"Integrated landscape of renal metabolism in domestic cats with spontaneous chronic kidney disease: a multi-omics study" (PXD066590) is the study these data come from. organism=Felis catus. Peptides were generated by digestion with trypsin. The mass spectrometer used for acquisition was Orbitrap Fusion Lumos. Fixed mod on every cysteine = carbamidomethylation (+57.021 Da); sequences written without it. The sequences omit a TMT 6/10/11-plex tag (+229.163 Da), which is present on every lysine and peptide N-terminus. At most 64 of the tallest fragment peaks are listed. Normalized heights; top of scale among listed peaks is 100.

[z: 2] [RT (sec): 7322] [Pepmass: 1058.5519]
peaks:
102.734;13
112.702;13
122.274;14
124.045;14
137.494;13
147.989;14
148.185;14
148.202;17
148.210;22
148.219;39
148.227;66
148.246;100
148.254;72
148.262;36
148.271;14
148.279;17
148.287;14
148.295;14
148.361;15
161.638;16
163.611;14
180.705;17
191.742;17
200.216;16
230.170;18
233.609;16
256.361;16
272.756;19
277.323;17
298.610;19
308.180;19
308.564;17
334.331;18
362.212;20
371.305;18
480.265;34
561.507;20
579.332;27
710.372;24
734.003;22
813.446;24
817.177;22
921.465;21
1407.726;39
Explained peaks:
813.45  y7+
480.27  b2+ +SY
579.33  b3+ +V
710.37  b4+ +M
921.47  b6+ +PN
230.17  whole tag
Assignment: SYVMPNAPVDEAVPLER
Match confidence: good
PTMs: only the fixed ones
Elemental formula: C91[13C]4H151N22[15N]O29S
Monoisotopic mass: 2115.0873 Da
Intensity explained: 14%
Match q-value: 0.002
Protein: Endonuclease (ENDOG, A0ABI8AHV6)
Protein positions: 247-263
Order not shown by the fragments: S1-Y2, P5-N6, A7-D10, E11-R17